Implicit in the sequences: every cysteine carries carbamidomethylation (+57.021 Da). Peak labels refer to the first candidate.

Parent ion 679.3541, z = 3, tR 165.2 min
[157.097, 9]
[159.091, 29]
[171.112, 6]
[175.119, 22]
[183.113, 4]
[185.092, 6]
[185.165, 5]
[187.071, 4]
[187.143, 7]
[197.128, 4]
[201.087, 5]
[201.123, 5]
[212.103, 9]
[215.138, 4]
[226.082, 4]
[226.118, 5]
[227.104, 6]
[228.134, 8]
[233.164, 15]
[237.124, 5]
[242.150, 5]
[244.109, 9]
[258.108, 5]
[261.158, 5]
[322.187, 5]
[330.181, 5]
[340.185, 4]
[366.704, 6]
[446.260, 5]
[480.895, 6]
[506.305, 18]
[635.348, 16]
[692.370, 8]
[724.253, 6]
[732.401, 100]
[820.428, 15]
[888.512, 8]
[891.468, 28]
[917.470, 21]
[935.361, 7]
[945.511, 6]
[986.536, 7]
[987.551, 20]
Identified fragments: 175.119 -> y1 | 506.305 -> y4 | 635.348 -> y5 | 732.401 -> y6 | 366.704 -> y6^2+ | 945.511 -> y8 | 261.158 -> b2 | 330.181 -> b3-H2O | 233.164 -> a2 | 197.128 -> int(VP) | 201.087 -> int(AE) | 227.104 -> int(PE) | 340.185 -> int(PEL)
Best hit: LFSVNQTTAENVPELFAR
Probability: 90%
Alternatives: none found
Modifications: none | Theoretical neutral mass: 2035.0375 Da | Mass error: +1.5 ppm | Intensity explained: 45% | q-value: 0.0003 | Source protein: Phosphatidylserine decarboxylase proenzyme (psd, Q9HUK8) | Position in protein: 166-183 | Protein's organism: Pseudomonas aeruginosa | Precursor neutral mass: 2035.040 Da
Probable co-eluting peptide: M[+15.9949]SVGM[+15.9949]ADPNLVAQGEALFR, charge 3, m/z 680.00; its peaks: 322.187 -> y2 | 692.370 -> y6 | 820.428 -> y7 | 891.468 -> y8 | 935.361 -> b9

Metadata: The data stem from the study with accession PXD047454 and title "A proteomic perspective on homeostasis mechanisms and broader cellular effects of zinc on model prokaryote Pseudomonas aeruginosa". The biological source of the sample is Pseudomonas aeruginosa PAO1. Sample details: material: cells; medium: M9 minimal medium; time: 16 h (mid-log phase). Proteins were proteolysed with trypsin. Instrument of acquisition: Q Exactive.